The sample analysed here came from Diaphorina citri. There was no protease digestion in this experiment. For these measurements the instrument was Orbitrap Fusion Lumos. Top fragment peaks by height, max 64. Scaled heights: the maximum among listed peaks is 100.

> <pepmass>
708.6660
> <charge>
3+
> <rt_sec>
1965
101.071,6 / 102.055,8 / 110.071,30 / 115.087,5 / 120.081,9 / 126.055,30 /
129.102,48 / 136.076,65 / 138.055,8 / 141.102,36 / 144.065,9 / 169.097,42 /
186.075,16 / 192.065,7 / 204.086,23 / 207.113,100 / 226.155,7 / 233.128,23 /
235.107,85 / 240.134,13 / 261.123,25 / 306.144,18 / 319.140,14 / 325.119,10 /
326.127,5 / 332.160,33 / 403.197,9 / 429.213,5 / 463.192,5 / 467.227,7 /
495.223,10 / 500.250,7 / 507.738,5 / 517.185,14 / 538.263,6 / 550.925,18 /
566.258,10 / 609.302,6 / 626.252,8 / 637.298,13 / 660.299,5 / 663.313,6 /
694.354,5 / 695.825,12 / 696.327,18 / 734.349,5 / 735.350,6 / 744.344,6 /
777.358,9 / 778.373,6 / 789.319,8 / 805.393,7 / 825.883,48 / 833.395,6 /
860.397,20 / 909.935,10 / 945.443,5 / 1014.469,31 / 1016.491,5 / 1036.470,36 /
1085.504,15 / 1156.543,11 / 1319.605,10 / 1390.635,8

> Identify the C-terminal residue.
It is tyrosine (Y).

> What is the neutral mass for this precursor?
2122.976 Da, where the mass equals 3 times (m/z − 1.00728).

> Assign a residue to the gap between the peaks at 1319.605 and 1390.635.
The gap equals 71.030 and corresponds to alanine (A), which has a residue mass of 71.037.

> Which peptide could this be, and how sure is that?
- AYAPAPYAYAAPKYYGSHY [99%]

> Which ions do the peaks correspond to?
110.07 imm H
136.08 imm Y
141.10 internal AP-CO
169.10 internal AP
207.11 a2
226.16 internal PK
233.13 internal PY-CO
235.11 b2
240.13 internal APA
261.12 internal PY
306.14 b3
319.14 y2
332.16 internal YAP
403.20 b4
429.21 internal PAPY
463.19 y4
495.22 internal PYAY
500.25 internal PAPYA
507.74 y8++
566.26 internal PYAYA
609.30 internal PKYYG
626.25 y5
637.30 internal PYAYAA
660.30 y11++
663.31 internal PAPYAY
695.83 y12++
696.33 y12++ 13C
734.35 b7
777.36 y13++
789.32 y6
805.39 b8
825.88 y14++
909.94 y16++
945.44 y17++
1014.47 y8
1085.50 y9
1156.54 y10
1319.61 y11
1390.64 y12